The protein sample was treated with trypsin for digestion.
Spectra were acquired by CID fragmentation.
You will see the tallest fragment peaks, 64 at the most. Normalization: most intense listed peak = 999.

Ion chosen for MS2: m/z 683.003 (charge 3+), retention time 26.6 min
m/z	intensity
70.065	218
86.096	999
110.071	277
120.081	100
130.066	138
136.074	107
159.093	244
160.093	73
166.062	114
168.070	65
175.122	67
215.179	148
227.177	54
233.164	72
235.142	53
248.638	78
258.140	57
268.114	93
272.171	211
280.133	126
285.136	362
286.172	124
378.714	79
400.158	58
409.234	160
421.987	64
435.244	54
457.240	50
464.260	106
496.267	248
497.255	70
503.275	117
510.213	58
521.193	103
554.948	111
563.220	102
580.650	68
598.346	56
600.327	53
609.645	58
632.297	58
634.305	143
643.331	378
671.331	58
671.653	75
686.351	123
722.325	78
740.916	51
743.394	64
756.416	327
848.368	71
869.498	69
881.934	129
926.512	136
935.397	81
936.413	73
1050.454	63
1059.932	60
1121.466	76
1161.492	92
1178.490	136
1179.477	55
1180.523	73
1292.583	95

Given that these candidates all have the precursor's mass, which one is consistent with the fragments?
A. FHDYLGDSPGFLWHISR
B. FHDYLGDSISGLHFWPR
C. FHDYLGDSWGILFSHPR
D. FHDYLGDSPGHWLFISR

Option C, FHDYLGDSWGILFSHPR. Tally of matched b and y ions: 9 for A, 10 for B, 20 for C and 9 for D.

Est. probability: 0.99
Peak labels:
175.122 → y1
272.171 → y2
409.234 → y3
496.267 → y4
248.638 → y4^2+
643.331 → y5
756.416 → y6
378.714 → y6^2+
869.498 → y7
926.512 → y8
600.327 → y10^2+
686.351 → y12^2+
881.934 → y15^2+
285.136 → b2
400.158 → b3
563.220 → b4
848.368 → b7
935.397 → b8
1121.466 → b9
1178.490 → b10
227.177 → internal-IL
70.065 → immonium P
86.096 → immonium L/I
110.071 → immonium H
120.081 → immonium F
136.074 → immonium Y
159.093 → immonium W